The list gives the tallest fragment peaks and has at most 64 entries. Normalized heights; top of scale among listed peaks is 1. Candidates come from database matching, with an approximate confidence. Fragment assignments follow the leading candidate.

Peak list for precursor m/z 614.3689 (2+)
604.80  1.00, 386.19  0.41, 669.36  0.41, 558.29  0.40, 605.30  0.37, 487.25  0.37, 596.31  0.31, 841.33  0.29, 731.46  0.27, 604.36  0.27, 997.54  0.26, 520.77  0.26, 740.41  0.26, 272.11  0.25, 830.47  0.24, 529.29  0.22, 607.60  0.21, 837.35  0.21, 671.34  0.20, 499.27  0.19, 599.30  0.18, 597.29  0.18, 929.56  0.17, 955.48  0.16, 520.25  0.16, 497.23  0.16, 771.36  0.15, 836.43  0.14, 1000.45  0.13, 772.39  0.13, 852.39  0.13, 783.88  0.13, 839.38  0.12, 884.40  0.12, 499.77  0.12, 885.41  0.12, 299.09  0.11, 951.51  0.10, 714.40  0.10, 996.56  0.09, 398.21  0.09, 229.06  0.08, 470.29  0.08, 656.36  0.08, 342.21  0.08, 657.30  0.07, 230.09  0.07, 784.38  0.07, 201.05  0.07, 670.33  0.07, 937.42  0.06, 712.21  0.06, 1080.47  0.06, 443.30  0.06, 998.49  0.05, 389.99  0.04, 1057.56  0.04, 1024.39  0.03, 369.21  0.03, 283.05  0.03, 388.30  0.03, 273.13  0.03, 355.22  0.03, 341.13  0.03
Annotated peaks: 299.09 [b3], 388.30 [y3], 398.21 [b4], 497.23 [b5], 529.29 [y9^2], 596.31 [b6], 605.30 [prec-H2O^2], 714.40 [y6-NH3], 731.46 [y6], 830.47 [y7], 929.56 [y8], 1057.56 [y9]
Best candidate: AVQVVVEDLKK, probability 99%
Modified residues: none; Molecular formula: C55H98N14O17; Error: -0.2 ppm; Matched intensity: 20%; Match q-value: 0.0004; Protein: Chaperonin GroEL (groEL, A0A1E7YW66); Residues: 123-133; Neutral mass: 1226.723 Da

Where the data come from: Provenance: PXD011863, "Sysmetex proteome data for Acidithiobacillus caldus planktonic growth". Species of origin: Acidithiobacillus caldus. The sample: material: planktonic cells. The proteins were cleaved with trypsin. Instrument for these spectra: LTQ Orbitrap Elite. The fragment scans are low resolution (about ±0.5 m/z).